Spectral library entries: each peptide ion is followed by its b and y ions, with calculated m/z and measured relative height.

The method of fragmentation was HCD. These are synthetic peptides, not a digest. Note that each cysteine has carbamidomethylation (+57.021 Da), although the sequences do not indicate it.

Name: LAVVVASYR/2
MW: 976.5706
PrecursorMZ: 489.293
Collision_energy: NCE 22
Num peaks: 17
175.12 3 y1
185.13 49 b2
284.20 54 b3
298.16 3 y5++
338.18 4 y2
347.70 1 y6++
383.27 36 b4
397.23 26 y7++
425.21 18 y3
432.75 1 y8++
482.33 16 b5
496.25 59 y4
553.37 5 b6
595.32 100 y5
694.39 77 y6
793.46 51 y7
864.49 10 y8

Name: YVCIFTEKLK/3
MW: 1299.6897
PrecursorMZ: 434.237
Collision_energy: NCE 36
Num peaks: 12
147.11 29 y1
260.20 39 y2
263.14 27 b2
383.23 2 y6++
388.29 45 y3
423.17 45 b3
517.33 33 y4
519.79 2 y8++
618.38 62 y5
765.45 100 y6
878.53 25 y7
1038.57 9 y8

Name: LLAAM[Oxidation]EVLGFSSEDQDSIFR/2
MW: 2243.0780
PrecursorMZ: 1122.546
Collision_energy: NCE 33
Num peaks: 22
175.12 22 y1
227.18 21 b2
298.21 24 b3
322.19 15 y2
369.25 7 b4
435.27 4 y3
516.29 5 b5
522.30 50 y4
637.33 6 y5
645.33 17 b6
744.40 23 b7
765.39 41 y6
857.48 6 b8
880.42 19 y7
1009.46 13 y8
1009.46 13 y18++
1096.49 31 y9
1183.52 64 y10
1330.59 26 y11
1387.61 100 y12
1500.70 56 y13
1599.76 11 y14